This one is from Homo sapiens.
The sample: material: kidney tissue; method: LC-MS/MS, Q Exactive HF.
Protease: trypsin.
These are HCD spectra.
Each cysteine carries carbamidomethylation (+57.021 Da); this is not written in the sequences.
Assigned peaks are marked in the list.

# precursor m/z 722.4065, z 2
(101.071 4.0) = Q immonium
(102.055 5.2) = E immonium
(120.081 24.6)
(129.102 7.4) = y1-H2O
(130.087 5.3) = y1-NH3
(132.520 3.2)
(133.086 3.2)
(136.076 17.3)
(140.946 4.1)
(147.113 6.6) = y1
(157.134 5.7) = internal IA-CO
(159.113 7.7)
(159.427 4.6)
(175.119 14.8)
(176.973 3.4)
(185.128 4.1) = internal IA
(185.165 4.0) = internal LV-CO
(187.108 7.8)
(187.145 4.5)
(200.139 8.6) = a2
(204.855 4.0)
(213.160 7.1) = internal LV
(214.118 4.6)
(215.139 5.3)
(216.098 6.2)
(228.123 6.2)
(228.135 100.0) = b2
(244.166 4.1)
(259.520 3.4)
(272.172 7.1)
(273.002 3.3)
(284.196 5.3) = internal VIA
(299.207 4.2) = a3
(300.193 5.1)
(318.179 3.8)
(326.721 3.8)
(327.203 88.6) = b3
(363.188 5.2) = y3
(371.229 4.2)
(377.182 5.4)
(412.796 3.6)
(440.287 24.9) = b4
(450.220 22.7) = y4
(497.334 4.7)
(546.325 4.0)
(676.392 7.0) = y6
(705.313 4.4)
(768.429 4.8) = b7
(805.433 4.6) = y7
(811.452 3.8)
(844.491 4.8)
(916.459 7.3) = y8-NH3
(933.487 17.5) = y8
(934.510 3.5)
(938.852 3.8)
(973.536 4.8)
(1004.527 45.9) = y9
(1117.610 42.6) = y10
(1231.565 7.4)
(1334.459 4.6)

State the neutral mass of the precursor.
Evaluating 2 × (m/z − 1.00728) gives 1442.798 Da.

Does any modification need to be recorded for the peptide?
Yes, the following: carbamylation on the N-terminus.

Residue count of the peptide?
13 amino acid residues.

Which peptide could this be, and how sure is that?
{"(+43.01)-ALVIAQELLSSEK": "almost certain, 99%"}